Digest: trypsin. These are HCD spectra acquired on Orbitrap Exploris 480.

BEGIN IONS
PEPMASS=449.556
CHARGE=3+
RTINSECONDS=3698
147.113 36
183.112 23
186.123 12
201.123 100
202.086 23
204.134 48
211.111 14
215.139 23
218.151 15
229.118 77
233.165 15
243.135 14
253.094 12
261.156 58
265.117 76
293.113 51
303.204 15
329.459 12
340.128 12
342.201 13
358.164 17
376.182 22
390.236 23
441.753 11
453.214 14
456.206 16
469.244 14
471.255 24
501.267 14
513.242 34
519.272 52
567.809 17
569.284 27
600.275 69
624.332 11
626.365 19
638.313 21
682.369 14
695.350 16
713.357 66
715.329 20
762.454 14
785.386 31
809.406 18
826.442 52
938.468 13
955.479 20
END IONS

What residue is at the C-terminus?
Lysine (K)

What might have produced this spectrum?
YEVEILSHDNK (99%)

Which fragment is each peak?
- 147.113: y1
- 183.112: internal LS-H2O
- 201.123: internal LS
- 215.139: internal EI-CO
- 229.118: internal EV
- 243.135: internal EI
- 253.094: internal HD
- 261.156: y2
- 265.117: a2
- 293.113: b2
- 340.128: internal SHD
- 342.201: internal VEI
- 358.164: internal EVE
- 376.182: y3
- 469.244: y8-H2O 2+
- 513.242: y4
- 519.272: y9-NH3 2+
- 600.275: y5
- 695.350: y6-H2O
- 713.357: y6
- 826.442: y7
- 955.479: y8

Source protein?
Delta(14)-sterol reductase LBR (Lbr, Q3U9G9), residues 23 to 33.

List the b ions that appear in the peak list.
b2.

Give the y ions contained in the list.
y1, y2, y3, y4, y5, y6, y7 and y8.

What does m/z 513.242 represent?
m/z 513.242 is assigned as y4, that is, the last 4 residues (HDNK), charge 1+.